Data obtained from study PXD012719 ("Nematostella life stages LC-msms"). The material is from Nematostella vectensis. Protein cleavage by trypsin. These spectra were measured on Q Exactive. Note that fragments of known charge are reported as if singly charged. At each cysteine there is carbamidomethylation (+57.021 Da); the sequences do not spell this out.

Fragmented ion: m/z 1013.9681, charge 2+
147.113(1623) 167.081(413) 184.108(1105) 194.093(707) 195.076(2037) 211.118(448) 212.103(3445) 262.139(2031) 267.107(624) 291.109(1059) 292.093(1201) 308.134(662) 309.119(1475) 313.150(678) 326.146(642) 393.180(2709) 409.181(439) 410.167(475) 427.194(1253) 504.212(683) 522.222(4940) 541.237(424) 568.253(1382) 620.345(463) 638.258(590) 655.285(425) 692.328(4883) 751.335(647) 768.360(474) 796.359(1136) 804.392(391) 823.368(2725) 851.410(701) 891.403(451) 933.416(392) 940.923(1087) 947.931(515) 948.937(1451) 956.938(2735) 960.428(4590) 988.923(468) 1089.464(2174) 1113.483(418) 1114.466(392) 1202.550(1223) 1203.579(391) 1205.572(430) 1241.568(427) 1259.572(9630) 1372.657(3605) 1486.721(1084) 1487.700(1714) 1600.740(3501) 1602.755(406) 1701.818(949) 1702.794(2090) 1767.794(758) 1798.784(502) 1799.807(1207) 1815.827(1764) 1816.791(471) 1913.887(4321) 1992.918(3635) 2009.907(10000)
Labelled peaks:
147.113,y1
184.108,a2
194.093,b2-H2O
195.076,b2-NH3
212.103,b2
262.139,y2
267.107,int(EH)
308.134,b3-H2O
309.119,b3-NH3
313.150,int(PNT)
326.146,b3
393.180,y3
409.181,b4-H2O
410.167,b4-NH3
427.194,b4
504.212,y4-H2O
522.222,y4
541.237,b5
638.258,b6-NH3
655.285,b6
692.328,y6
751.335,b7-NH3
768.360,b7
823.368,y7
851.410,y15(2+)
940.923,b17(2+)
947.931,y17-H2O(2+)
956.938,y17(2+)
960.428,y8
1089.464,y9
1202.550,y10
1241.568,y11-H2O
1259.572,y11
1372.657,y12
1486.721,y13
1487.700,b14-H2O
1600.740,y14
1798.784,y16-NH3
1815.827,y16
What it could be:
  NPNTNNLGLEHMGIEMDK: 99%
Modifications: none
Chemical formula: C83H135N25O30S2
Monoisotopic mass: 2025.9248 Da
Precursor error: -1.6 ppm
Matched intensity: 67%
Bond coverage: 16 of 17
Protein match: Glutathione reductase (NEMVEDRAFT_v1g164144, A7RYC0)
Residues: 271-288
Protein's organism: Nematostella vectensis
Neutral mass: 2025.922 Da